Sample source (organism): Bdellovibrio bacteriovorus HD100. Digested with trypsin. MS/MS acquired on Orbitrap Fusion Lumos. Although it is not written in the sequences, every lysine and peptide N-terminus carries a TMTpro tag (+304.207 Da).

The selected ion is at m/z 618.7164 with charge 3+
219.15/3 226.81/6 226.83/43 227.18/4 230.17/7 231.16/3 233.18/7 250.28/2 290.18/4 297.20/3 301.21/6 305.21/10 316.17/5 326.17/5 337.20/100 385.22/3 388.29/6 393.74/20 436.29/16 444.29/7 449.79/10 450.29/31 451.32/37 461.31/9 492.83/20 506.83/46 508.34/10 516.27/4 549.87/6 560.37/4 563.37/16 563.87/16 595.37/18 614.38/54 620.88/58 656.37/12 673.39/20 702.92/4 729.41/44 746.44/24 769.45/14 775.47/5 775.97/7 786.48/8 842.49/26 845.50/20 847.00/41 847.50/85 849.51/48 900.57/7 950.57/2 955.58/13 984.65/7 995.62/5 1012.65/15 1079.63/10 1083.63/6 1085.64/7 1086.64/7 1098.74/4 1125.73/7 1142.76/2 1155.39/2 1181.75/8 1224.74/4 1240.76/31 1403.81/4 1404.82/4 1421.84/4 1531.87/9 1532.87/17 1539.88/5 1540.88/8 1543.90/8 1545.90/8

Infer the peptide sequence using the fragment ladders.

The neutral mass of the precursor (m/z 618.7164, 3+) is 1853.127 Da.

y ladder from the C-terminus, baseline water + proton = 19.018:
y1 451.32: +432.30 = K(+304.21)
y2 614.38: +163.06 = Y
y3 729.41: +115.03 = D
y4 842.49: +113.08 = L/I
y5 955.58: +113.09 = L/I
y7 1181.75: +226.17 = perhaps L/I + L/I
Intact peptide (MH+) less the final y ion: 672.38 = a gap, not read here

b ions read from the N-terminal end; the starting point is a proton (1.007):
b1 461.31: +460.30 = R with the terminal +304.21
b3 673.39: +212.08 = possibly D + P
b4 786.48: +113.09 = L/I
b6 1012.65: +226.17 = perhaps L/I + L/I
b7 1125.73: +113.08 = L/I
b8 1240.76: +115.03 = D
b9 1403.81: +163.05 = Y
Between the last b ion and the whole peptide (MH+ - H2O): 432.31 = K(+304.21)

Across the two ladders, b 786.48 to the complement of y 955.58: 113.08 = L/I

Reading, N- to C-terminus: R(212.08 Da)LLLLDYK (unresolved stretches are given as masses). Read L as L or I.

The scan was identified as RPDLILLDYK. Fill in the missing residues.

PD weighs 212.080, for the gap of 212.08.
Its calculated mass is 1853.127 Da, and the precursor gives 1853.127.

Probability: 99%
What each peak is: 337.20 = b3²⁺ | 620.88 = b8²⁺ | 614.38 = y2 | 506.83 = b6²⁺ | 729.41 = y3 | 451.32 = y1 | 1240.76 = b8 | 450.29 = b5²⁺ | 842.49 = y4 | 393.74 = b4²⁺ | 673.39 = b3 | 563.87 = b7²⁺+i | 563.37 = b7²⁺ | 1012.65 = b6 | 769.45 = b4-NH3 | 955.58 = y5 | 656.37 = b3-NH3 | 305.21 = intact tag | 461.31 = b1 | 786.48 = b4 | 1181.75 = y7 | 984.65 = a6 | 1125.73 = b7 | 995.62 = b6-NH3 | 326.17 = int PDL | 1404.82 = b9+i | 1403.81 = b9 | 227.18 = int LI | 231.16 = b1²⁺